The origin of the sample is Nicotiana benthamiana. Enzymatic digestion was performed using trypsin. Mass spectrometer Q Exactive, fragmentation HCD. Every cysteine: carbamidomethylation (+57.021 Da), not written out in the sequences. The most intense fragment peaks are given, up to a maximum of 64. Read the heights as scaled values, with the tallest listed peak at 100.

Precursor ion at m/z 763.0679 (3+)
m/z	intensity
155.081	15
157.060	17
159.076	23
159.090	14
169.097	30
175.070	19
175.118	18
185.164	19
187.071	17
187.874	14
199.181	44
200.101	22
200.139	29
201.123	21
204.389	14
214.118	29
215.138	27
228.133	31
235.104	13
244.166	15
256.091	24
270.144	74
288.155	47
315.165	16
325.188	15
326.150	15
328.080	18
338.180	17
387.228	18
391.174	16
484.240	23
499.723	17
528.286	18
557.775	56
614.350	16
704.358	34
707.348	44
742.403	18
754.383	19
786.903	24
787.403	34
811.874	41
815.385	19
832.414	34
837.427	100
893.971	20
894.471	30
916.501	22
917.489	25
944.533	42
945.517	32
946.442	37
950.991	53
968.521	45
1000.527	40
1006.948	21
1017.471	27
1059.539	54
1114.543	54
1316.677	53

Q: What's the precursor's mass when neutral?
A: Neutral mass: 2286.182 Da; formula: (m/z − 1.00728) × 3.

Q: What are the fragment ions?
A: b2-H2O at 157.06; b2 at 175.07; b3-H2O at 270.14; b3 at 288.16; y5-H2O^2 at 315.17; b4 at 387.23; b5-NH3 at 484.24; b6 at 614.35; y6 at 704.36; y15^2 at 786.90; y15^2 M+1 at 787.40; y7-NH3 at 815.39; y7 at 832.41; y16^2 at 837.43; y17^2 at 893.97; y17^2 M+1 at 894.47; y18^2 at 950.99; y19^2 at 1000.53; y9 at 1059.54; y12 at 1316.68

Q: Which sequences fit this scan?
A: SSIVNLTGAQGTVNIQGEDQKK 99%

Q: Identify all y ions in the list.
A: y6, y7, y9, y12, y15, y16, y17, y18 and y19.

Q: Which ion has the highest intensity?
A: The identity of the m/z 837.427 peak is y16^2: the last 16 residues (TGAQGTVNIQGEDQKK), charge 2+.

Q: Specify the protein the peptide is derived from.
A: fructose-bisphosphatase (LOC104229474, A0A1U7X1T0, Nicotiana sylvestris), residues 120 to 141; number of other genes with the same peptide: 2.